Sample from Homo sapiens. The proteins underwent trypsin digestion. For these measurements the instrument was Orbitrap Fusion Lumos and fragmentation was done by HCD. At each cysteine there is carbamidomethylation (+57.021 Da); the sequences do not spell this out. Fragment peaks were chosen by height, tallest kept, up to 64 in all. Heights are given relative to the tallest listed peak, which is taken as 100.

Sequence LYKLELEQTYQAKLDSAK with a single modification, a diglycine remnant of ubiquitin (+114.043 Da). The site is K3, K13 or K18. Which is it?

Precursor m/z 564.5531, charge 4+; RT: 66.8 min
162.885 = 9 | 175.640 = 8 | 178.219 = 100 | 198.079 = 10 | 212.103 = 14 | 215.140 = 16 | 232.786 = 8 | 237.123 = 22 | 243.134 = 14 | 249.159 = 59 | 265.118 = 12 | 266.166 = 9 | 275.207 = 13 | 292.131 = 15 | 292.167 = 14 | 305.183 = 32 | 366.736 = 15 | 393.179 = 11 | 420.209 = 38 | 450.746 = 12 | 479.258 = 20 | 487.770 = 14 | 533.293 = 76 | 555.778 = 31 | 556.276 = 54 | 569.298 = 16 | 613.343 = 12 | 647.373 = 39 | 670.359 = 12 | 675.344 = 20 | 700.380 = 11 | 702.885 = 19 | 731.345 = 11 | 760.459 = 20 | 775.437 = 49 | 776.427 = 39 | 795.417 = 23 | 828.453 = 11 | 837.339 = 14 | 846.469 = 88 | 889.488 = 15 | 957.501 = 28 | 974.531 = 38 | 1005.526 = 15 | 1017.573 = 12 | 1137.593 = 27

Compatible with y3 at 305.183, y4 at 420.209 and y5 at 533.293: K13. Not compatible: K18. With the modification on K13 there is a fit to b5 at 647.373, y6 at 775.437 and y7 at 846.469; with it on K3 there is not. The site is K13, and the peptide is written LYKLELEQTYQAK[GG]LDSAK.

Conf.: high, 99%
Fragment matches: y7 846.469, y5 533.293, a2 249.159, y6 775.437, b5 647.373, y4 420.209, y8 974.531, y3 305.183, y8-NH3 957.501, y9 1137.593, internal TY-CO 237.123, y11-NH3^2+ 675.344, b6 760.459, y8-NH3^2+ 479.258, y9^2+ 569.298, internal LE-CO 215.140, internal YQ 292.131, internal YK 292.167, internal LE 243.134, y8^2+ 487.770, internal TY 265.118, b8 1017.573, y7-H2O 828.453, internal QTY 393.179